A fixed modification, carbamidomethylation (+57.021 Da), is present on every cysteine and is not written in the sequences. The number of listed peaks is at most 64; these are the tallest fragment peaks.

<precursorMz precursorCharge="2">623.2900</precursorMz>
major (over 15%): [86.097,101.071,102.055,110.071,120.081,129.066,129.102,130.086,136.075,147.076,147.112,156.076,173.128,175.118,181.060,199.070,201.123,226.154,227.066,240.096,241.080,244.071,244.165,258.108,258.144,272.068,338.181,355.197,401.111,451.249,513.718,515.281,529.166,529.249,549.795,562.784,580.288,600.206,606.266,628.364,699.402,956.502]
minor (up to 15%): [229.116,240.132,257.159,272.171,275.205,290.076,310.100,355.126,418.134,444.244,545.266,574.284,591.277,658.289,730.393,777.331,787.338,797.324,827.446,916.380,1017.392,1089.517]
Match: ECEQALAAEPK
Estimated probability: 0.99
Next best: none
Calculated mass: 1244.5707 Da; Precursor error: -4.2 ppm; Protein: Elongation factor 1-gamma (EEF1G, P26641); Location: 265-275; Taxon: Homo sapiens; Stretches of unproven order: E1-C2, E3-Q4, A8-E9
Peak identities:
ion	m/z
imm(L/I)	86.097
imm(Q)	101.071
a1+	102.055
y1-H2O+	129.102
y1-NH3+	130.086
y1+	147.112
y2-H2O+	226.154
y2+	244.165
y5++	258.144
b2-H2O+	272.068
b2+	290.076
y3-H2O+	355.197
b3-H2O+	401.111
y4+	444.244
y5+	515.281
b4-H2O+	529.166
b5-H2O+	600.206
y6+	628.364
y7+	699.402
y9+	956.502

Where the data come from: The biological source of the sample is Homo sapiens. Experimental condition: material: glioblastoma cell line cells. The method of fragmentation was HCD.